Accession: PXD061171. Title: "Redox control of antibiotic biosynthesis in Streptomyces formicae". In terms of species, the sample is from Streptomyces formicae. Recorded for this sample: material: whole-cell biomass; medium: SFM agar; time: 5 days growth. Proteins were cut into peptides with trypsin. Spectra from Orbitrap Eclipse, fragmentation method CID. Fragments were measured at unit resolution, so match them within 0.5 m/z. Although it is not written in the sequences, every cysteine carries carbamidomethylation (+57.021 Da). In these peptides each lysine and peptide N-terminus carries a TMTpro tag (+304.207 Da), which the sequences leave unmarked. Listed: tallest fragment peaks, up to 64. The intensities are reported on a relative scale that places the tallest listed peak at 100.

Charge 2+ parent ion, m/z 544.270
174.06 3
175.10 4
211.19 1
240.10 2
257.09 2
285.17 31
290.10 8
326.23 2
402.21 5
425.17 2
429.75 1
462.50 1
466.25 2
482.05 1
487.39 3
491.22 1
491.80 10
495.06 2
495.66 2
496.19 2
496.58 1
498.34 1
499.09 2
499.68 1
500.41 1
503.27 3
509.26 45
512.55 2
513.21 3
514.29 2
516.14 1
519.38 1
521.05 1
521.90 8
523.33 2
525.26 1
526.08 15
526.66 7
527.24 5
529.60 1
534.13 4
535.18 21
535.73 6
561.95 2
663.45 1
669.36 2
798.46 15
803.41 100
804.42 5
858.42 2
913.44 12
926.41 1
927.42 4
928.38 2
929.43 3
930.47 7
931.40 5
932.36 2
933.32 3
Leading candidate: GGSYEDR, probability 90%
Mods: only the fixed ones | Calculated mass: 1086.5266 Da | Matched intensity: 15% | Backbone bonds with an ion: 2 of 6 | Source protein: Probable M18 family aminopeptidase 2 (apeB, A0A291QBS8) | Protein positions: 295-301 | Protein's organism: Streptomyces formicae | Measured neutral mass: 1086.525 Da | Order not fixed by the main ion series: G1-E5
Peak identities: 535.18 = p-H2O^2, 798.46 = b5, 913.44 = b6, 290.10 = y2, 175.10 = y1